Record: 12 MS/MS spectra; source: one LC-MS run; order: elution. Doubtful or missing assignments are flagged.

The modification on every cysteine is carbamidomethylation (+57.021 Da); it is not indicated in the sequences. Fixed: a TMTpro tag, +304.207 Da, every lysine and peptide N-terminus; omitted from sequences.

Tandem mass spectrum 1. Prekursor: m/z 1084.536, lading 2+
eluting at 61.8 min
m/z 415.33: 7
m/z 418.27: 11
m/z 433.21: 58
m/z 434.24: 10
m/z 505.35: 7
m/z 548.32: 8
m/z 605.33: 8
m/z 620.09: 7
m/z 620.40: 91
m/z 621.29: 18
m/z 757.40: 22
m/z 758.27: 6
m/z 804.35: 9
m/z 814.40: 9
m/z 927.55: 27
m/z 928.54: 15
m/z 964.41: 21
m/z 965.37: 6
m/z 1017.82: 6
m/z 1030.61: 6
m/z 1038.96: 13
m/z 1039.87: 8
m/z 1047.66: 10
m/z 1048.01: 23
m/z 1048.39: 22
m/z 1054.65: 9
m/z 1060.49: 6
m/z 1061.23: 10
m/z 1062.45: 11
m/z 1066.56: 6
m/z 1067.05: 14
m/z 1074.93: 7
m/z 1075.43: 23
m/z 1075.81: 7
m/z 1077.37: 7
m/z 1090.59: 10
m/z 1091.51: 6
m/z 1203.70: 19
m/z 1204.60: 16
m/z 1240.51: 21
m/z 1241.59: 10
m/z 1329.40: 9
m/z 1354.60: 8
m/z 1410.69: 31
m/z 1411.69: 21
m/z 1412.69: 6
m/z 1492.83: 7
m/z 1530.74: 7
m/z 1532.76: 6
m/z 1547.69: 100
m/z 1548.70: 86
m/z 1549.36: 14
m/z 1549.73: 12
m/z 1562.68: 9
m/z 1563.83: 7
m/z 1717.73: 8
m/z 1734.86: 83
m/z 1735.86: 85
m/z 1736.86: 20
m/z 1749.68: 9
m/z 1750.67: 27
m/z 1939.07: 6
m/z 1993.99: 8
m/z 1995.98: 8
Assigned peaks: y14 (1547.69), b3 (620.40), y14+i (1548.70), b13+i (1735.86), b13 (1734.86), y4 (433.21), y13 (1410.69), b6 (927.55), b4 (757.40), y9 (964.41), y13+i (1411.69), y11 (1240.51), b8 (1203.70), b3+i (621.29), b8+i (1204.60), b6+i (928.54), b1 (418.27), y4+i (434.24), y11+i (1241.59), b7 (1090.59), b11 (1562.68), b5 (814.40), y16 (1749.68), y8 (804.35), b13-17 (1717.73), y6 (605.33), y5 (548.32), b2 (505.35), b11+i (1563.83), parent-18(2+) (1074.93), y10 (1077.37), y14-17 (1530.74), y4-18 (415.33), y10-17 (1060.49), b4+i (758.27), b7+i (1091.51), y9+i (965.37)
First choice: LSDHGLYLCQAGDGSNR with an M+1 precursor (0.99)

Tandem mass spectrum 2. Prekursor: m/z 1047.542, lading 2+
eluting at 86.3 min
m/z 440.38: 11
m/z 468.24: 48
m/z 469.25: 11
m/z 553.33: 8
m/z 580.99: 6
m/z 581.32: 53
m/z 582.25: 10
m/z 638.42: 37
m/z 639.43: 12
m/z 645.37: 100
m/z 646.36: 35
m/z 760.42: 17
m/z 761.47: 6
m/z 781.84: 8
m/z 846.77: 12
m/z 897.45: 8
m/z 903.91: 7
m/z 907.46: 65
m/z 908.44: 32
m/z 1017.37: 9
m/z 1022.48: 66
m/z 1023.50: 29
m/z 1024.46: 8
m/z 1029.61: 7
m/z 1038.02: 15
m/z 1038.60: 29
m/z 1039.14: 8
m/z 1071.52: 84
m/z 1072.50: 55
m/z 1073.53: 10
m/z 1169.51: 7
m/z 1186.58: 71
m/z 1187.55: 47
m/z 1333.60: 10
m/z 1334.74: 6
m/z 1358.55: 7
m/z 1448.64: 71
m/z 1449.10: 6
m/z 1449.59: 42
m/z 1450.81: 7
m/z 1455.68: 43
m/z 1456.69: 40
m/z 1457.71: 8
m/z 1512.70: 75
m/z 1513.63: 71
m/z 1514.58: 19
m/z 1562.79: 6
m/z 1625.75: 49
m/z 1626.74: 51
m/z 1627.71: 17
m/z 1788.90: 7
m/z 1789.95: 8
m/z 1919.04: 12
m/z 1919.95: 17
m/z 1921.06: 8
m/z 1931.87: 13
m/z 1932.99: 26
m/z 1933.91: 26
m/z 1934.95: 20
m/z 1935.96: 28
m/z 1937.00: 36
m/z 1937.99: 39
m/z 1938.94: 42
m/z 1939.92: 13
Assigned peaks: y5 (645.37), y9 (1071.52), y14 (1512.70), b11 (1448.64), y10 (1186.58), y14+i (1513.63), b7 (1022.48), b6 (907.46), y9+i (1072.50), b2 (581.32), y15+i (1626.74), y15 (1625.75), b1 (468.24), y10+i (1187.55), y13 (1455.68), y13+i (1456.69), b3 (638.42), y5+i (646.36), b6+i (908.44), b7+i (1023.50), y6 (760.42), b15+i (1919.95), parent-18(2+) (1038.02), b3+i (639.43), b15 (1919.04), b13(2+) (846.77), a1 (440.38), b1+i (469.25), b10 (1333.60), b2+i (582.25), b14-17+i (1789.95), y7 (897.45), a2 (553.33), b12(2+) (781.84), b14(2+) (903.91), y12 (1358.55), y10-17 (1169.51), b14-17 (1788.90), y6+i (761.47), b10+i (1334.74)
First choice: YLGPGDDSSHDLMLLR with an M+1 precursor (0.99)

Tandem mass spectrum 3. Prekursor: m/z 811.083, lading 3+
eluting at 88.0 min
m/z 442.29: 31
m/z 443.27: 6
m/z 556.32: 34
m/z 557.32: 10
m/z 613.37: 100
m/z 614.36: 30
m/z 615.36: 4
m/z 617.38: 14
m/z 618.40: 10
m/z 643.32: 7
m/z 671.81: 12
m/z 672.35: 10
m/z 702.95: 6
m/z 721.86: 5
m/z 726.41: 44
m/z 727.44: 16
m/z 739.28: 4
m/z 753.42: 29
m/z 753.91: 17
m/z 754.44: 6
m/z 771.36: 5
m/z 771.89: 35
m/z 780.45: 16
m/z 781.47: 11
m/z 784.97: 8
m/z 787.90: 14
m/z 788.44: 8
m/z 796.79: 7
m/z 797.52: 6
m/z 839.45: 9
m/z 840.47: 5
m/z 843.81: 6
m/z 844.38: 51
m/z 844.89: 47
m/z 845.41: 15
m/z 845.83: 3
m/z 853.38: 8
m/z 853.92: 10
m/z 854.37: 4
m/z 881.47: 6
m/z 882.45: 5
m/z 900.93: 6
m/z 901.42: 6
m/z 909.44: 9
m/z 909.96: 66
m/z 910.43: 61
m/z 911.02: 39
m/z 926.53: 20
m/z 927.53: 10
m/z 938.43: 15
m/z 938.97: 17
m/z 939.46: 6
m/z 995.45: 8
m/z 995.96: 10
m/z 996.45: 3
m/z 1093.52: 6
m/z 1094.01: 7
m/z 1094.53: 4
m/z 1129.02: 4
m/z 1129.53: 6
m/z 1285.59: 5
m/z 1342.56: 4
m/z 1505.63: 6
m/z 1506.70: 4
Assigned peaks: y6 (613.37), b13(2+) (909.96), b12-18(2+) (844.38), y7 (726.41), y5 (556.32), y4 (442.29), y6+i (614.36), b10(2+) (753.42), y9 (926.53), y7+i (727.44), b4 (780.45), b14(2+) (938.43), b3 (617.38), b11-18(2+) (787.90), b9(2+) (671.81), b15(2+) (995.96), y5+i (557.32), y9+i (927.53), y8 (839.45), b12(2+) (853.38), b11(2+) (796.79), y4+i (443.27), b13-18(2+) (900.93), b17(2+) (1093.52), b5 (881.47), b10 (1505.63), y8+i (840.47), b8 (1285.59), b18(2+) (1129.02), b9 (1342.56), b10+i (1506.70)
First choice: NVVYTCN(deam)EGYSLIGNPVAR (0.70); alternatively N(deam)VVYTCNEGYSLIGNPVAR (0.20)
Too few site-determining ions to place the modification firmly.

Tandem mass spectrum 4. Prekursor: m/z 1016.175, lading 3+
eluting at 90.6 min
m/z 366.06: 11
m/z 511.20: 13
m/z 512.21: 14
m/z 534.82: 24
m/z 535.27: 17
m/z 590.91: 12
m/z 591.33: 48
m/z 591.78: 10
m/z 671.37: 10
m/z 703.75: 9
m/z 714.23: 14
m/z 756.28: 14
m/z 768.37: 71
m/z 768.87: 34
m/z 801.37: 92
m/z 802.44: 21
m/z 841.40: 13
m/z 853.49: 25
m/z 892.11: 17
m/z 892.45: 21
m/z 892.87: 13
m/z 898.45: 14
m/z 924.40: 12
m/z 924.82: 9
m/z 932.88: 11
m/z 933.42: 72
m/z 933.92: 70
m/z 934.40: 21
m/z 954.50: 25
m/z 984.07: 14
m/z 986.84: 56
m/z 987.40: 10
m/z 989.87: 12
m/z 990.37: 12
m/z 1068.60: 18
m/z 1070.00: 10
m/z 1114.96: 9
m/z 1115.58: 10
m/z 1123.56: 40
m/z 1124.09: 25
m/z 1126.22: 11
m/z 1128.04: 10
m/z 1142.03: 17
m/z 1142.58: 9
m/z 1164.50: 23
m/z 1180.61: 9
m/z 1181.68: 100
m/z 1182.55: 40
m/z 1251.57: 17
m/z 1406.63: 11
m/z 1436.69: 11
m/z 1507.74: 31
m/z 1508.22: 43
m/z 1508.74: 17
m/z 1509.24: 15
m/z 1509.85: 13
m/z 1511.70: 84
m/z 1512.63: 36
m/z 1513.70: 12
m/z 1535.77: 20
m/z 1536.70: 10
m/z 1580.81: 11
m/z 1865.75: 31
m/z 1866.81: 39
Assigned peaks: b8 (1181.68), y7 (801.37), y13 (1511.70), y16(2+) (933.42), b11(2+) (768.37), b8(2+) (591.33), b17(2+) (1123.56), b8+i (1182.55), y16+i (1866.81), y13+i (1512.63), y16 (1865.75), a11 (1507.74), b6 (954.50), b7(2+) (534.82), y10 (1164.50), y7+i (802.44), b11 (1535.77), b7 (1068.60), y11 (1251.57), y13(2+) (756.28), b13(2+) (898.45), b5 (841.40), y17(2+) (989.87), y16-18(2+) (924.40), b10 (1406.63), b23(2+) (1436.69), b11+i (1536.70), b3 (671.37)
First choice: NHN(deam)GLLNLPQEPYSFSEPAQQAMR (0.85); alternatively N(deam)HNGLLNLPQEPYSFSEPAQQAMR (0.05)
Too few site-determining ions to place the modification firmly.

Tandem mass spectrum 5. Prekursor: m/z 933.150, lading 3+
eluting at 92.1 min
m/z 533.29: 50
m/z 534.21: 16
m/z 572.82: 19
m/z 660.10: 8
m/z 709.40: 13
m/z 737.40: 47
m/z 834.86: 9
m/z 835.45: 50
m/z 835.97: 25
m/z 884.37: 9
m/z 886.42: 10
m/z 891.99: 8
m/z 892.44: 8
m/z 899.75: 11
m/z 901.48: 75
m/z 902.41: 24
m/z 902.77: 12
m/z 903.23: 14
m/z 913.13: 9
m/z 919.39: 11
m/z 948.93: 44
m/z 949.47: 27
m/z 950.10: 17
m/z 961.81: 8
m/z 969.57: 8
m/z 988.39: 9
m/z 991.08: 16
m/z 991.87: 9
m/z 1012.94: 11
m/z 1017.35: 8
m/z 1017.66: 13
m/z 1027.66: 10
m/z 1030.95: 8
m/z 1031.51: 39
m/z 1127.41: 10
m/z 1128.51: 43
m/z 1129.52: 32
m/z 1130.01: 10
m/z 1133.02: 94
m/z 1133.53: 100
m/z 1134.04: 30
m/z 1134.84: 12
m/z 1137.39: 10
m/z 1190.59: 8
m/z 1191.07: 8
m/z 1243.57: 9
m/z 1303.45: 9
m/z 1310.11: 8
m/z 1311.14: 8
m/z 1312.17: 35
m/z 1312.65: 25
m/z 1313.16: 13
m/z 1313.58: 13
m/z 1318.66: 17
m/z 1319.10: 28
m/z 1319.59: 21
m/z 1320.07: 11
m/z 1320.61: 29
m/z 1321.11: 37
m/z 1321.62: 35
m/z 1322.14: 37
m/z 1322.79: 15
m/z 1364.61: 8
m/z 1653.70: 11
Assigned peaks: y20(2+) (1133.53), y7 (901.48), b13(2+) (835.45), b2 (533.29), b4 (737.40), b15(2+) (948.93), y9 (1128.51), y18(2+) (1031.51), b21(2+) (1312.17), y9+i (1129.52), y7+i (902.41), b8(2+) (572.82), b2+i (534.21), a4 (709.40), b16(2+) (1012.94), y14 (1653.70), y10 (1243.57), y7-17 (884.37), b7 (988.39), b14(2+) (891.99), y5 (660.10), y21(2+) (1190.59)
First choice: LDGFPPGRPSPEN(deam)LNQICLPDR (0.95)

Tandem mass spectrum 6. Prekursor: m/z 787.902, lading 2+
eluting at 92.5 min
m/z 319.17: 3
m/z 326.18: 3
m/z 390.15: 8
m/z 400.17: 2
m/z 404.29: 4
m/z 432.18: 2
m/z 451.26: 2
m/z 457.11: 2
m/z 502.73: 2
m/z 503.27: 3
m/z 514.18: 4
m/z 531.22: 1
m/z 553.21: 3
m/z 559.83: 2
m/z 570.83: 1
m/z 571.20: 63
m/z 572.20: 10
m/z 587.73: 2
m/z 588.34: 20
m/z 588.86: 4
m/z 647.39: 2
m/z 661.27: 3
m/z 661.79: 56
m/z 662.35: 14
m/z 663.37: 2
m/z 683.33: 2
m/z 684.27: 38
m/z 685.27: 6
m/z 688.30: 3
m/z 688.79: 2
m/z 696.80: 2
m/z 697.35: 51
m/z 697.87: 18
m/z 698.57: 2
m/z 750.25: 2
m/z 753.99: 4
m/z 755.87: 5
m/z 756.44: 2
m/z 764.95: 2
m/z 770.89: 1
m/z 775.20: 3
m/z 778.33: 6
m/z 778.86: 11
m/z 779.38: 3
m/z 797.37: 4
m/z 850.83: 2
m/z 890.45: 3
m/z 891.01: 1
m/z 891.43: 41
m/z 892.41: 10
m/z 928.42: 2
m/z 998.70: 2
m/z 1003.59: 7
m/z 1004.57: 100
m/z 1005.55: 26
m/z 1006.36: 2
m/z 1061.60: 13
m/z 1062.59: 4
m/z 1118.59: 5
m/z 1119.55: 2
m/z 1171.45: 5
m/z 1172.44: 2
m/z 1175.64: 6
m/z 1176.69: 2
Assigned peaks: b6 (1004.57), y6 (571.20), b5 (891.43), y7 (684.27), b6+i (1005.55), b7 (1061.60), parent-18(2+) (778.86), y6+i (572.20), b5+i (892.41), b9 (1175.64), b4 (778.33), y7+i (685.27), b8 (1118.59), y11 (1171.45), y8 (797.37), y5 (514.18), b1 (404.29), b7+i (1062.59), y6-18 (553.21), b3 (647.39), y9 (928.42), y4 (457.11), y3 (400.17), b9+i (1176.69), y11+i (1172.44), b8+i (1119.55)
First choice: VNEMIIGGGM(ox)AY (0.99)

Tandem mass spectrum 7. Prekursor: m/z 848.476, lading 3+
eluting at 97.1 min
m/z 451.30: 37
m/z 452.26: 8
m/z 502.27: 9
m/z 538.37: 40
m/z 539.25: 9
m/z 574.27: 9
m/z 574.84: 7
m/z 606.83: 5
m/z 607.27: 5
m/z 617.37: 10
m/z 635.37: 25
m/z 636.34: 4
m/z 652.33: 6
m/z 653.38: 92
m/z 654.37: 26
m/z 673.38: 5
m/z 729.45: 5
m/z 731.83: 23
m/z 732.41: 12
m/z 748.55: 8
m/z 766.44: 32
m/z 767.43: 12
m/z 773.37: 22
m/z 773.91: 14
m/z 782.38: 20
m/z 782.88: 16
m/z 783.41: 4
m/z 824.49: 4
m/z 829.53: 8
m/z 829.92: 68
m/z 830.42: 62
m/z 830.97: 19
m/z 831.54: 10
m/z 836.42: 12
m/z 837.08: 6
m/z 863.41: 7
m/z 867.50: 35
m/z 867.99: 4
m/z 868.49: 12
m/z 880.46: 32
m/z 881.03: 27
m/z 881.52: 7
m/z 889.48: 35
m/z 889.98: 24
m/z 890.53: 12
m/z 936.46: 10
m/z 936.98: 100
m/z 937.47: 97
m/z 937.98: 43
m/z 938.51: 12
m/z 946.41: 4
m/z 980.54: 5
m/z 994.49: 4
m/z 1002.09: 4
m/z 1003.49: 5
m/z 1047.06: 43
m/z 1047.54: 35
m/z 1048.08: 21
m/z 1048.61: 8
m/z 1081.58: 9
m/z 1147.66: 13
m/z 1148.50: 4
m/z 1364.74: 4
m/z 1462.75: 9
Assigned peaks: b15-18(2+) (936.98), y3 (653.38), b13-18(2+) (829.92), b17(2+) (1047.06), y2 (538.37), y1 (451.30), y5 (867.50), b14(2+) (889.48), b14-18(2+) (880.46), y4 (766.44), y3+i (654.37), y3-18 (635.37), b11(2+) (731.83), b12-18(2+) (773.37), b12(2+) (782.38), b8 (1147.66), y4+i (767.43), b8(2+) (574.27), b11 (1462.75), y7 (1081.58), y2+i (539.25), y11(2+) (748.55), y1+i (452.26), b5 (863.41), y6 (980.54), b10-18(2+) (673.38), b16(2+) (1003.49), b16-18(2+) (994.49), b8+i (1148.50)
First choice: TSQIQ(deam)GQVSEVTLTLDSK (0.50); alternatively TSQ(deam)IQGQVSEVTLTLDSK (0.40); alternatively TSQIQGQ(deam)VSEVTLTLDSK (0.10)
Too few site-determining ions to place the modification firmly.

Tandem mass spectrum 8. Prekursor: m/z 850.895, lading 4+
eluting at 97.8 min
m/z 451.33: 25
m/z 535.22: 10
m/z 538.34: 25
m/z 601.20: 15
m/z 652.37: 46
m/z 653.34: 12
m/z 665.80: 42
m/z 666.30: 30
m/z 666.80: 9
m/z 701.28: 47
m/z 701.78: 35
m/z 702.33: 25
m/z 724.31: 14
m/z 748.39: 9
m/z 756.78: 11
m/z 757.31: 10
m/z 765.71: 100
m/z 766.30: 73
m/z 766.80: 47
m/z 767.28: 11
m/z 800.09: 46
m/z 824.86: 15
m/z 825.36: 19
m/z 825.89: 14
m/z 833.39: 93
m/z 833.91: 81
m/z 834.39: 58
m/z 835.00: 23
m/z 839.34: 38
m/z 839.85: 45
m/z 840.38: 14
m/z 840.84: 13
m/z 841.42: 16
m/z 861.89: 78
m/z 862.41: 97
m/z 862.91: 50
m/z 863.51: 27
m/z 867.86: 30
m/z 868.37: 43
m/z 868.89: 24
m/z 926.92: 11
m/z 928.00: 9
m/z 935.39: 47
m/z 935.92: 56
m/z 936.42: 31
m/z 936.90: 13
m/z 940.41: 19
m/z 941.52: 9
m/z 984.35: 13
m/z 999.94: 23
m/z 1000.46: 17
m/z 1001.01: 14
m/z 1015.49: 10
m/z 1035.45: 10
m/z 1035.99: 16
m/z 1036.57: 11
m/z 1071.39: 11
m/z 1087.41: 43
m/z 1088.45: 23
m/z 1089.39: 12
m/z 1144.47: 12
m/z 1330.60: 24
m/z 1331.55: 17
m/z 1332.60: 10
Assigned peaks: y12(2+) (862.41), y11(2+) (833.39), y13(2+) (935.92), y3 (652.37), b12(2+) (839.85), b6 (1087.41), b13(2+) (868.37), y2 (538.34), y1 (451.33), b9 (1330.60), y14(2+) (999.94), b6+i (1088.45), b5 (940.41), b9+i (1331.55), y15(2+) (1035.99), b3 (724.31), b7 (1144.47), y3+i (653.34), y6 (1015.49), y4-17 (748.39), b5+i (941.52)
First choice: QCMDTFGGEAEFGPTECYSYLNSK with an M+1 precursor (0.95)

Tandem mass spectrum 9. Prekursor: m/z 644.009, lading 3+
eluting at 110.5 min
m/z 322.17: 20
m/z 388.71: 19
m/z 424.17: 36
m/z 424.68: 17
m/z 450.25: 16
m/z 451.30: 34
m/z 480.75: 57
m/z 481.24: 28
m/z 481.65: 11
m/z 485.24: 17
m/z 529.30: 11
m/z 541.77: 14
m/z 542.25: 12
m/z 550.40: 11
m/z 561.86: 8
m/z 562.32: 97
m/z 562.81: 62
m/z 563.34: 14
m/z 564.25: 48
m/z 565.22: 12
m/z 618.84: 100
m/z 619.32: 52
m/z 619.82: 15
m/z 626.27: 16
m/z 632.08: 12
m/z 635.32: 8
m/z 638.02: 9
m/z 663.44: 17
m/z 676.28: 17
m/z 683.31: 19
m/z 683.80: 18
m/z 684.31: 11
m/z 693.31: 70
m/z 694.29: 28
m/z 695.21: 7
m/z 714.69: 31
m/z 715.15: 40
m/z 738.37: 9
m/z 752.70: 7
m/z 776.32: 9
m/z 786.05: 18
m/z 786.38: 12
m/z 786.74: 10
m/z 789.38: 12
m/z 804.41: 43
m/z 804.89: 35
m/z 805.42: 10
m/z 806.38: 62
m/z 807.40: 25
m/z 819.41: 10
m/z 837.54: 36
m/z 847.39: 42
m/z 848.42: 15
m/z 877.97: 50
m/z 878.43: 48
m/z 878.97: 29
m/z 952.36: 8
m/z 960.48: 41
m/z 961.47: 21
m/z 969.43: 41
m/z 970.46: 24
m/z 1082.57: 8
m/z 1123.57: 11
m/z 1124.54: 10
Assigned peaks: b8(2+) (618.84), b7(2+) (562.32), y5 (693.31), y6 (806.38), b6(2+) (480.75), b12(2+) (877.97), y4 (564.25), b11(2+) (804.41), b5 (847.39), y7 (969.43), b6 (960.48), y5+i (694.29), y6+i (807.40), y7+i (970.46), b6+i (961.47), y2 (322.17), b9(2+) (683.31), y7(2+) (485.24), b3 (663.44), y5-17 (676.28), y3 (450.25), b5+i (848.42), y8(2+) (541.77), y6-17 (789.38), y4+i (565.22), b7 (1123.57), b7+i (1124.54), a5 (819.41), b4 (776.32), y8 (1082.57), a3 (635.32)
First choice: DENLALYIENQFR with an M+1 precursor (0.99)

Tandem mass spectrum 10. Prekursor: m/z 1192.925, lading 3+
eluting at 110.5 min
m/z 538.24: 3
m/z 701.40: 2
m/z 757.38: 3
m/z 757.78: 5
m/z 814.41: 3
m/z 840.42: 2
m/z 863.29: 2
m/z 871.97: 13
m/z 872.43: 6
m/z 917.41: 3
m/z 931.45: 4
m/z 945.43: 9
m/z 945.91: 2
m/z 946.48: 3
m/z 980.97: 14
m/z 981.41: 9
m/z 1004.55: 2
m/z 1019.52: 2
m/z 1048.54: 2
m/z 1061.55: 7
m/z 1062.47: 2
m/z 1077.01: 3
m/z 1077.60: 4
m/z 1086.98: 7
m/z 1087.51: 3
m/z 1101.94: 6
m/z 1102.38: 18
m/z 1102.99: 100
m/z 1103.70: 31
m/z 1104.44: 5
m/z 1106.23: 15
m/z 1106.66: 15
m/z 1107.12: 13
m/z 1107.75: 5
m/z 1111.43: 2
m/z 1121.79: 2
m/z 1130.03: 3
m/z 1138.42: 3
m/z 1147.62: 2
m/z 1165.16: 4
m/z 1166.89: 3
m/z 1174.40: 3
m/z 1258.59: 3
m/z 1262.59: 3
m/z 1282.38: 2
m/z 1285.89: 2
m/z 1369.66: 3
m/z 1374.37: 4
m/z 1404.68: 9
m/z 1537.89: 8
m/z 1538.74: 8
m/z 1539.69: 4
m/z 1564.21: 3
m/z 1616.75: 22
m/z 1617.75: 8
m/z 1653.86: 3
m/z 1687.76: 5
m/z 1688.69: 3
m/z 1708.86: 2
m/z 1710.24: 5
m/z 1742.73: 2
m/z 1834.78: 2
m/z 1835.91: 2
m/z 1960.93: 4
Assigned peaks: y12 (1616.75), b14(2+) (980.97), b12(2+) (871.97), b13(2+) (945.43), y10 (1404.68), y12+i (1617.75), b16(2+) (1086.98), y7 (1061.55), y13 (1687.76), b14 (1960.93), b22(2+) (1374.37), y8 (1174.40), b8 (1262.59), b19(2+) (1258.59), y13+i (1688.69), b11(2+) (814.41), y2 (538.24), y14 (1834.78), y14+i (1835.91), y6 (1004.55), b7 (1147.62), y7+i (1062.47), y3 (701.40), b12 (1742.73), b6 (1048.54)
First choice: MQWGQIVDHDLDFAPDTELGSSEYSK (0.99)

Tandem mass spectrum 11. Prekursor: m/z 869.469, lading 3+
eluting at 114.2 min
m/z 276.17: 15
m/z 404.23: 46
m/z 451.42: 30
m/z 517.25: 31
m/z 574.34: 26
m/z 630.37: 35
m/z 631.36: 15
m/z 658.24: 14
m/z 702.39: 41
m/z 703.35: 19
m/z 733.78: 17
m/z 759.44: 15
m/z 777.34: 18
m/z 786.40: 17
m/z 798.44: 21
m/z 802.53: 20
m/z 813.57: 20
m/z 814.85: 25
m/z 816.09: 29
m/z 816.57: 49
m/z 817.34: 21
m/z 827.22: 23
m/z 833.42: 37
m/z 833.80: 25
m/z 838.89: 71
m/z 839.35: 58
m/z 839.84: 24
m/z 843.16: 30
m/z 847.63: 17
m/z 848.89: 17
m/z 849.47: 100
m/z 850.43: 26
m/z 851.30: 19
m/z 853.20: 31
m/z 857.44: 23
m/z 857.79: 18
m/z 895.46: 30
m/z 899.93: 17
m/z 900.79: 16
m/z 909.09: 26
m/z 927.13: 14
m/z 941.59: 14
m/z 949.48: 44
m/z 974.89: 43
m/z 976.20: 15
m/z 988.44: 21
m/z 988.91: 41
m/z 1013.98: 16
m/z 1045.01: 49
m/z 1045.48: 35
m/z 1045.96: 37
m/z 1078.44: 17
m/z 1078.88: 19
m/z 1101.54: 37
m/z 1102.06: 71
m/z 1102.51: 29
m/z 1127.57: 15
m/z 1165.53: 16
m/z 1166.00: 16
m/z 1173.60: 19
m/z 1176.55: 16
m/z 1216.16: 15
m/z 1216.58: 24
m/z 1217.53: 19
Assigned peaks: b6 (849.47), b13(2+) (838.89), b17(2+) (1045.01), y7 (816.57), y3 or b1 (404.23), b5 (702.39), b16(2+) (988.91), y20(2+) or b18(2+) (1101.54), y5 (630.37), y4 (517.25), b14(2+) (895.46), b6+i (850.43), b3 (574.34), b20(2+) (1216.58), y7-18 (798.44), b5+i (703.35), b19(2+) (1165.53), b9 (1176.55), y2 (276.17), y6 (759.44)
First choice: VGIGAFPTEQENEIGELLQTR with an M+1 precursor (0.90); alternatively VGIGAFPTEQEN(deam)EIGELLQTR (0.10)
A deamidated peptide is hard to tell from a heavier isotope of the unmodified one.

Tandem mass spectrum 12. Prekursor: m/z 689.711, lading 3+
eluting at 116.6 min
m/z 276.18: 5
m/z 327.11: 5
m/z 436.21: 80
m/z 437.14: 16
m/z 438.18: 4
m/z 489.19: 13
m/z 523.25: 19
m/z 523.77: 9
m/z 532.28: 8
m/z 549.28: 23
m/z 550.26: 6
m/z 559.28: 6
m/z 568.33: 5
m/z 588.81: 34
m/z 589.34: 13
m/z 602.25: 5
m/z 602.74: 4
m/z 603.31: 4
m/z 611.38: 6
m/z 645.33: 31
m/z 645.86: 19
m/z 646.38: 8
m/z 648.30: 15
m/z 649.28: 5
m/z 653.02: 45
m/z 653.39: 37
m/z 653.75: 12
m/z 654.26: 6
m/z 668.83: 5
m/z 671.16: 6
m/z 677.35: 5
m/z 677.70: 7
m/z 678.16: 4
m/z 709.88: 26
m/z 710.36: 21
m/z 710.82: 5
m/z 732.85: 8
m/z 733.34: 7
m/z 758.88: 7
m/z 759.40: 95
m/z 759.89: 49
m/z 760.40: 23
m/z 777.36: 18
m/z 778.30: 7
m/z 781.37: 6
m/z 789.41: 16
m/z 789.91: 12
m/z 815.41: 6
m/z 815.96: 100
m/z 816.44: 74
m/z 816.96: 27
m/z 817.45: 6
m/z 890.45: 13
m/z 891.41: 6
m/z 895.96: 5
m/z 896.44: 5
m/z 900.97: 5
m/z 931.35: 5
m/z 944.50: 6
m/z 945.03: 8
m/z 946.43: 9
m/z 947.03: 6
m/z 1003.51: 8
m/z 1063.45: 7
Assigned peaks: b13(2+) (815.96), b12(2+) (759.40), y3 (436.21), b9(2+) (588.81), b10(2+) (645.33), b11(2+) (709.88), y4 (549.28), b8-18(2+) (523.25), y6 (777.36), y3+i (437.14), y5 (648.30), y7 (890.45), b7-18 or b15(2+) (946.43), b3 or b8(2+) (532.28), y8 (1003.51), y6+i (778.30), b8 (1063.45), y7+i (891.41), y4+i (550.26), y5+i (649.28), b14(2+) (895.96), y2 (276.18)
First choice: GLGTDESVLIEVLCTR with an M+1 precursor (0.99)

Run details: The sample is from Macaca mulatta. Experimental condition: run type: fraction series; material: seminal fluid; mixed conditions: pre-THC, moderate THC, heavy THC and post-discontinuation samples plus pooled reference. The protease here was trypsin. Instrument of acquisition: Orbitrap Fusion. Fragment m/z values are accurate only to about 0.5.